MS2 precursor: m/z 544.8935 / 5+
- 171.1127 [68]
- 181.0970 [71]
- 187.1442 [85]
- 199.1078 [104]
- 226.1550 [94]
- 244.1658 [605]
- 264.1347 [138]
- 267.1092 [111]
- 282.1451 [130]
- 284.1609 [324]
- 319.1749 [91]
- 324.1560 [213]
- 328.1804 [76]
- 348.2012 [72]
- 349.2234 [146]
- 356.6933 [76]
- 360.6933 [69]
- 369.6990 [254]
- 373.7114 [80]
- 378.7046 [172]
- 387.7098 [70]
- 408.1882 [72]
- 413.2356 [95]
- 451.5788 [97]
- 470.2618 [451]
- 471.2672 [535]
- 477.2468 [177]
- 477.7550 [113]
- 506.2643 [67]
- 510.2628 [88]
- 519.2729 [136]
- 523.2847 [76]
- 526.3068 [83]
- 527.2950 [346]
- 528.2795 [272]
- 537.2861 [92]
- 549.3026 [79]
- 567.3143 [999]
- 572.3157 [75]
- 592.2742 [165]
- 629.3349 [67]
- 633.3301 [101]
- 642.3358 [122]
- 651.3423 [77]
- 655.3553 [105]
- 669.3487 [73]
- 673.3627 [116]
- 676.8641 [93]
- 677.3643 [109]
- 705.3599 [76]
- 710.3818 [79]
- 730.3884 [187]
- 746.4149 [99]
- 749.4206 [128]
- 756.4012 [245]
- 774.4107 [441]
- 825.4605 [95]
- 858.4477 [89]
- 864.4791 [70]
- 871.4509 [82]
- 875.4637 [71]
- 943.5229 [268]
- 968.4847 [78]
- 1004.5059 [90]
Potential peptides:
  RKADTTTPT[-18.0106]TIDPIHEPPSLPPEPK, 0.50
  RKADTTTPTTIDPIHEPPS[-18.0106]LPPEPK, 0.20
  RKADTTTPTT[-18.0106]IDPIHEPPSLPPEPK, 0.05
  RKADTTTPTTID[-18.0106]PIHEPPSLPPEPK, 0.05
Same sequence; the site is what is uncertain.
Neutral mass: 2719.431 Da
Fragment assignments for the leading candidate:
567.31	y5
244.17	y2
471.27	b4
470.26	y4
774.41	b7
284.16	y5^2+
528.28	b10^2+
943.52	y9-18
756.40	b7-18
324.16	internal EPP
477.25	internal PIHE
378.70	b7-18^2+
264.13	internal TPT[-18.0106]-18
519.27	b10-18^2+
282.15	internal TPT[-18.0106]
749.42	y7-18
642.34	b12^2+
673.36	b6
477.76	b9^2+
267.11	internal HE
655.36	b6-18
199.11	internal TP
633.33	b12-18^2+
746.41	a7
226.16	y2-18
549.30	y5-18
710.38	y13-18^2+
328.18	b6-18^2+
572.32	b5
348.20	internal PIH
181.10	internal PT[-18.0106]
875.46	y16-17^2+
387.71	b7^2+
864.48	y8
171.11	internal TP-28

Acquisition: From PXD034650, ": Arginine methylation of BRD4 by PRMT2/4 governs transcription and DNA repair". Sampled organism(s): Homo sapiens. The study asks how PRMT2/4-mediated arginine methylation regulates BRD4 in transcription and DNA repair. Myc-BRD4 expressed in HEK293T cells was immunoprecipitated, gel-separated and digested to map arginine methylation sites by LC-MS/MS. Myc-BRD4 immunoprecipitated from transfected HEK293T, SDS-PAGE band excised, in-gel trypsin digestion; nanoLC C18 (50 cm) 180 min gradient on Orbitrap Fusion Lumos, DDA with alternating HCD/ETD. Conditions of this sample: strain: HEK293T; material: Myc-BRD4 immunoprecipitate gel band; genotype: overexpression of Myc-BRD4. Enzyme: trypsin. The instrument in this experiment was Orbitrap Fusion Lumos; ions were fragmented by HCD.